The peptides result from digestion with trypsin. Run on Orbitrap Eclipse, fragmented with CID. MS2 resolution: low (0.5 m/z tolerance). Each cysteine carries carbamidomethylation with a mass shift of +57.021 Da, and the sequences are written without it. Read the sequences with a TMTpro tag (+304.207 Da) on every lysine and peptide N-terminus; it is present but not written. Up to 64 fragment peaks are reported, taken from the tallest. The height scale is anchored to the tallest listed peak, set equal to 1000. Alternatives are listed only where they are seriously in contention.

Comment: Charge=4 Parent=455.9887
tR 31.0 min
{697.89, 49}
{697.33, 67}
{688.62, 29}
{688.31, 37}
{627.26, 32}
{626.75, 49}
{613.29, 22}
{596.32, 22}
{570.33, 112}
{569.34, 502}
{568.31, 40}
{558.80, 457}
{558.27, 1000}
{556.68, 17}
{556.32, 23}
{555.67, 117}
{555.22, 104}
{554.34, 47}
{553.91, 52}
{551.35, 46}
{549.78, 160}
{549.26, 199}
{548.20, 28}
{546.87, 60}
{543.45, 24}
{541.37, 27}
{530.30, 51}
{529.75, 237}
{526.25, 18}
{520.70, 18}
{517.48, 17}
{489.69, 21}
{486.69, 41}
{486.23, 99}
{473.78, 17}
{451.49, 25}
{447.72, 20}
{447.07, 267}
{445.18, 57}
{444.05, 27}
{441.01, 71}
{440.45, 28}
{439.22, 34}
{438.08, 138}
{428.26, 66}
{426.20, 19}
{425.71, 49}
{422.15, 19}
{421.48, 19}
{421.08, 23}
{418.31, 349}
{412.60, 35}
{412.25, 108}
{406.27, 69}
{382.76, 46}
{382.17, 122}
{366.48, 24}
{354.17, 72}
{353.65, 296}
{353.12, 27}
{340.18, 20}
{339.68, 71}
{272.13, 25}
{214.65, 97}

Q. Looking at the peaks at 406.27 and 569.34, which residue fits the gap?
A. Peak-to-peak difference 163.07; matches tyrosine (Y), residue mass 163.06.

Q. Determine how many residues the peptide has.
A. Peptide length = 14 residues.

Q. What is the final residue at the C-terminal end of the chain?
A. That is arginine (R).

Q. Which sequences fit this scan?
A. TYHGSGANVSDRPR (confident, 99%)

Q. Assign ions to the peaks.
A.
- 558.27: y11++
- 569.34: b2
- 418.31: y12+++
- 353.65: b3++ or y10+++
- 529.75: y10++
- 549.26: y11-H2O++
- 382.17: b4++
- 570.33: b2 iso1
- 486.23: y9++
- 214.65: y3++
- 406.27: b1
- 428.26: y3
- 541.37: a2
- 543.45: y4

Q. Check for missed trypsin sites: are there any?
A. None.

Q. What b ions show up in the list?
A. b1, b2 and b4.

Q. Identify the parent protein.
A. Phytanoyl-CoA dioxygenase (KY5_6720, A0A291QJJ7), residues 236 to 249.